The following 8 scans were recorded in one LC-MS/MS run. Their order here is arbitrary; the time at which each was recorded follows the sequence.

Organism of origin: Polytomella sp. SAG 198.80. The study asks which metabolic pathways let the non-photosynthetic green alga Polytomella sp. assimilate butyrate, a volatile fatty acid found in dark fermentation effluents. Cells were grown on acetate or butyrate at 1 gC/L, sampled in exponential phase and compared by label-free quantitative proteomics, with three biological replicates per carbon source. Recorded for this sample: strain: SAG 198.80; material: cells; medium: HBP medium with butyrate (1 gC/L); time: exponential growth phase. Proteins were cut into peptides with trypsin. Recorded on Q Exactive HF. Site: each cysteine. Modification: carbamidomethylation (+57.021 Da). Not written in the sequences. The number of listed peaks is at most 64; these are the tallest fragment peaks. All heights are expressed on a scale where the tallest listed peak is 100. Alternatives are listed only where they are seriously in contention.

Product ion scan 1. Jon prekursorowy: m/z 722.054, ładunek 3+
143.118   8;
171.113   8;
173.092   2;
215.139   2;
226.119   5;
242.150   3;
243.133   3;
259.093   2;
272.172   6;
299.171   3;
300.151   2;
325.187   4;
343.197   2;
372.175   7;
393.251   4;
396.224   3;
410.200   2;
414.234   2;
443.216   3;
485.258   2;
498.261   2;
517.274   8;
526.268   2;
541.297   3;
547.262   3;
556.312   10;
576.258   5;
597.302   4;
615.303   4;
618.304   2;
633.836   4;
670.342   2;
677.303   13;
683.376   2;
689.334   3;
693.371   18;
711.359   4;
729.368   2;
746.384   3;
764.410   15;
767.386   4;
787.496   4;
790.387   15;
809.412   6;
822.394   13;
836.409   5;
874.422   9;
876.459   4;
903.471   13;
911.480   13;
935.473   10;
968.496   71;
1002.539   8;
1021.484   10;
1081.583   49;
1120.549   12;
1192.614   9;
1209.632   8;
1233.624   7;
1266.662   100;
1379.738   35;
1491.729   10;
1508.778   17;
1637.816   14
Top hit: AVATALEELGQLGFAHYFVK
Match probability: 0.99
Annotation: 393.251 y3; 556.312 y4; 693.371 y5; 764.410 y6; 911.480 y7; 968.496 y8; 1081.583 y9; 541.297 y9^2+; 1209.632 y10; 1266.662 y11; 633.836 y11^2+; 1379.738 y12; 1508.778 y13; 1637.816 y14; 171.113 b2; 242.150 b3; 343.197 b4; 414.234 b5; 1192.614 y10-17; 746.384 y13-17^2+; 325.187 b4-18; 396.224 b5-18; 767.386 b8-18; 143.118 a2; 173.092 int AT; 215.139 int LE-28; 243.133 int LE; 259.093 int EE; 299.171 int LGQ; 372.175 int LEE; 443.216 int ALEE; 485.258 int LEEL; 547.262 int HYFV
tR = 61.0 min

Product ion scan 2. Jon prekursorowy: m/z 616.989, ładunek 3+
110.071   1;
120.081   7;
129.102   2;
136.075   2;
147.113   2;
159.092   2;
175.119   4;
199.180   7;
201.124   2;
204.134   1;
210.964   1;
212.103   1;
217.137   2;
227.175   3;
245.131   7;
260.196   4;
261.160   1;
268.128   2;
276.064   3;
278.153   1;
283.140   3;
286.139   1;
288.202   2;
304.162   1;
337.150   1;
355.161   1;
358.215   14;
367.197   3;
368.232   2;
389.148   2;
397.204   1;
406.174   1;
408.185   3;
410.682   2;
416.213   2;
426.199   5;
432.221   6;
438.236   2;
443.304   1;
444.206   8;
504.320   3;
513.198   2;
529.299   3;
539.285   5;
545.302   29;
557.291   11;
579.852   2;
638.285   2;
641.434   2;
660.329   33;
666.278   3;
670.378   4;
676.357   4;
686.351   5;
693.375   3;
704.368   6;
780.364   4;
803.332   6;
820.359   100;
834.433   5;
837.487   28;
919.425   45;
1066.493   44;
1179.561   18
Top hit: LLPSTSALFVCDIQER
Match probability: 0.99
Annotation: 175.119 y1; 304.162 y2; 432.221 y3; 545.302 y4; 660.329 y5; 820.359 y6; 410.682 y6^2+; 919.425 y7; 1066.493 y8; 227.175 b2; 670.378 b7; 803.332 y6-17; 199.180 a2; 261.160 int LF; 268.128 int PST-18; 276.064 int CD; 286.139 int PST; 389.148 int CDI; 444.206 int PSTSA; 557.291 int PSTSAL; 120.081 imm F
tR = 44.2 min

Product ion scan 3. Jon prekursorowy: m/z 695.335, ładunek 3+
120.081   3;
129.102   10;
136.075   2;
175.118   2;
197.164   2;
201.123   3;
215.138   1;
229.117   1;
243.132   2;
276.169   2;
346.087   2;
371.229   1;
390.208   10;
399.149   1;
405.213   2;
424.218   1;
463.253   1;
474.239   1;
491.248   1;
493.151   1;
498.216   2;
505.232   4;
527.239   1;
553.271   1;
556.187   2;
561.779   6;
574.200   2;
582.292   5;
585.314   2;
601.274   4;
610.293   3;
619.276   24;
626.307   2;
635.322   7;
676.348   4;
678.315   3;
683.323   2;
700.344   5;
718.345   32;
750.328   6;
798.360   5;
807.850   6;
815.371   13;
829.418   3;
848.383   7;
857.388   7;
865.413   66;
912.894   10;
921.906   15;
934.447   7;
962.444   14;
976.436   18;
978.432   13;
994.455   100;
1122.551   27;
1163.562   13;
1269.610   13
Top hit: KIEVDDDFKEFVNDQSR
Match probability: 0.99
Annotation: 175.118 y1; 390.208 y3; 505.232 y4; 619.276 y5; 718.345 y6; 865.413 y7; 994.455 y8; 1122.551 y9; 561.779 y9^2+; 1269.610 y10; 807.850 y13^2+; 857.388 y14^2+; 921.906 y15^2+; 371.229 b3; 585.314 b5; 700.344 b6; 815.371 b7; 962.444 b8; 610.293 b10^2+; 601.274 y5-18; 848.383 y7-17; 976.436 y8-18; 553.271 y9-17^2+; 626.307 y10-18^2+; 912.894 y15-18^2+; 683.323 b6-17; 934.447 a8; 201.123 int EV-28; 215.138 int IE-28; 229.117 int EV; 243.132 int IE; 276.169 int FK; 346.087 int DDD; 405.213 int FKE; 493.151 int DDDF; 120.081 imm F
tR = 28.9 min

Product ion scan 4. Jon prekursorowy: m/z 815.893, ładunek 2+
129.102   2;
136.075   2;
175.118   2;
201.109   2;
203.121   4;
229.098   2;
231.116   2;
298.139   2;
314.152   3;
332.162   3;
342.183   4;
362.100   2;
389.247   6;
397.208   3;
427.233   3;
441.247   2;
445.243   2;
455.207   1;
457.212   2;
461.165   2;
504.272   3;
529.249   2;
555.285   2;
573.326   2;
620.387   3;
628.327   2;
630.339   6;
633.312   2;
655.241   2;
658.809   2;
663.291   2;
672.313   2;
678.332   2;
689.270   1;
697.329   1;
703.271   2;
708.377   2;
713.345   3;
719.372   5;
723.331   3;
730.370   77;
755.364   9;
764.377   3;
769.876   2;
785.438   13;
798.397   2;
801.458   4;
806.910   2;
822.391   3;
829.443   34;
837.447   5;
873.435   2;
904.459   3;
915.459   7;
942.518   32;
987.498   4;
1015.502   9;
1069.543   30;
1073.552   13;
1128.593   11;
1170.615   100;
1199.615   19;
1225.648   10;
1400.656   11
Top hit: VMDDPMLVPEDITR
Match probability: 0.99
Annotation: 175.118 y1; 389.247 y3; 504.272 y4; 633.312 y5; 730.370 y6; 829.443 y7; 942.518 y8; 1073.552 y9; 1170.615 y10; 1400.656 y12; 231.116 b2; 461.165 b4; 689.270 b6; 713.345 y6-17; 203.121 a2; 229.098 int PM; 342.183 int PML; 362.100 int MDD; 441.247 int PMLV; 455.207 int PEDI
tR = 39.4 min

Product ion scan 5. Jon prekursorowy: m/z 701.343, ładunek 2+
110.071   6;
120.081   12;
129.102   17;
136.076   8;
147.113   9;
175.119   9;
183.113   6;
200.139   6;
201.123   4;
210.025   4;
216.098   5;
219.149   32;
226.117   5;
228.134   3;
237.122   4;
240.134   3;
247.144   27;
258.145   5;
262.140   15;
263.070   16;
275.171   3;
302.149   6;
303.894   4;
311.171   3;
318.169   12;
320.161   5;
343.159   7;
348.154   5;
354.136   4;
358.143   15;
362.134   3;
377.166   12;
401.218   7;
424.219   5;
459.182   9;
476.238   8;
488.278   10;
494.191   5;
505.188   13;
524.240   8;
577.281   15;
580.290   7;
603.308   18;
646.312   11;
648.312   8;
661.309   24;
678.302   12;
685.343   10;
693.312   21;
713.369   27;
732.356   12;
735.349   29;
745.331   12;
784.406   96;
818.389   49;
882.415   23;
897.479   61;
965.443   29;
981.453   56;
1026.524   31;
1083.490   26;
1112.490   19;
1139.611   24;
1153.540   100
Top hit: DM[Oxidation]LEIATASAHAR
Match probability: 0.99
Annotation: 175.119 y1; 713.369 y7; 784.406 y8; 897.479 y9; 1026.524 y10; 1139.611 y11; 263.070 b2; 505.188 b4; 358.143 b3-18; 348.154 a3; 110.071 imm H
tR = 14.2 min

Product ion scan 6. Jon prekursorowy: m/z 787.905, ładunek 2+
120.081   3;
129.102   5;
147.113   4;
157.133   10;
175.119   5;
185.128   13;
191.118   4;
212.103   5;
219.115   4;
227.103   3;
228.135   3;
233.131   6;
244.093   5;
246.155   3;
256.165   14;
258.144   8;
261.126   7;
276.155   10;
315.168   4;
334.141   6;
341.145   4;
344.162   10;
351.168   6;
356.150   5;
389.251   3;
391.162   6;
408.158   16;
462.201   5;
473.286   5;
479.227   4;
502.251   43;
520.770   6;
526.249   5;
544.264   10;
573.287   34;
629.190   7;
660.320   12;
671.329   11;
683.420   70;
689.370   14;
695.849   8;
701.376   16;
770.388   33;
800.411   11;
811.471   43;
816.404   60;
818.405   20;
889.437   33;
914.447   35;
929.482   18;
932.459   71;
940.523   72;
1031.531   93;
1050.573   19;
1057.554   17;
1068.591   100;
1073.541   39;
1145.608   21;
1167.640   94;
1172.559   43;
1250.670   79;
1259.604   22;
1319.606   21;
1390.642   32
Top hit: AIAFDQIDKAPEEK
Match probability: 0.99
Annotation: 147.113 y1; 276.155 y2; 502.251 y4; 573.287 y5; 701.376 y6; 816.404 y7; 929.482 y8; 1057.554 y9; 1172.559 y10; 660.320 y11^2+; 695.849 y12^2+; 185.128 b2; 256.165 b3; 1073.541 b10; 129.102 y1-18; 258.144 y2-18; 520.770 y9-17^2+; 157.133 a2; 315.168 int DKA; 334.141 int AFD; 391.162 int FDQ; 120.081 imm F
tR = 20.7 min

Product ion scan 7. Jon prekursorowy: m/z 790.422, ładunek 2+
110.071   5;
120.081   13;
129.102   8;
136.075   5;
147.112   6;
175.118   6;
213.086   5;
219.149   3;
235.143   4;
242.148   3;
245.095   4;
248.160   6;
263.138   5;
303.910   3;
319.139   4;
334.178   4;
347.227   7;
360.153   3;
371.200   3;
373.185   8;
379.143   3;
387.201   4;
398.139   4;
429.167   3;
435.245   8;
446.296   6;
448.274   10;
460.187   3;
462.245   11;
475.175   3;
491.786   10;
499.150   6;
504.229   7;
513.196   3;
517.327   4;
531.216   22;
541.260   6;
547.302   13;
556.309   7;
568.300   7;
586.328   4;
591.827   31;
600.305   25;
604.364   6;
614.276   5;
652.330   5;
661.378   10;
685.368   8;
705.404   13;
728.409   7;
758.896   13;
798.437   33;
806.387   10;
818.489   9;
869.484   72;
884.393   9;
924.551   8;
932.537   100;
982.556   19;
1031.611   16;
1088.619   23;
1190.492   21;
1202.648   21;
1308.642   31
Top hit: ETFNGVGGLTSAVVTK
Match probability: 0.99
Annotation: 147.112 y1; 248.160 y2; 347.227 y3; 446.296 y4; 517.327 y5; 604.364 y6; 705.404 y7; 818.489 y8; 932.537 y10; 1031.611 y11; 1088.619 y12; 129.102 y1-18; 213.086 b2-18; 360.153 b3-18; 475.175 b4-17; 531.216 b5-18; 319.139 int FNG; 120.081 imm F
tR = 31.7 min

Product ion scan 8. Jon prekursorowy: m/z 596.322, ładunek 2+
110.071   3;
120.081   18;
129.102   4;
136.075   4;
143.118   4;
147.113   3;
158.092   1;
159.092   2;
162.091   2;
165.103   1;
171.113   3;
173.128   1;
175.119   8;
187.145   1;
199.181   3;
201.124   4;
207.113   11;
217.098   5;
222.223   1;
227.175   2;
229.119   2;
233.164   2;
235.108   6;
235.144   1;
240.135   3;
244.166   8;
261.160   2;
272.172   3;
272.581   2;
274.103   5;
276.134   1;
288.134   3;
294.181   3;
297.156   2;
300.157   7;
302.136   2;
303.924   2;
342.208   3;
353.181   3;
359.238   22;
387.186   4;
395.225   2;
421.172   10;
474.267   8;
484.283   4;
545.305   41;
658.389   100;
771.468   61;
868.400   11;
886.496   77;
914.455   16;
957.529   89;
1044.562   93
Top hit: FSADILADLAR
Match probability: 0.99
Annotation: 175.119 y1; 359.238 y3; 474.267 y4; 545.305 y5; 658.389 y6; 771.468 y7; 886.496 y8; 957.529 y9; 1044.562 y10; 235.108 b2; 421.172 b4; 158.092 y1-17; 342.208 y3-17; 217.098 b2-18; 288.134 b3-18; 207.113 a2; 199.181 int IL-28; 201.124 int DI-28; 227.175 int IL; 229.119 int DI; 274.103 int SAD; 300.157 int ADI; 387.186 int SADI; 120.081 imm F
tR = 48.7 min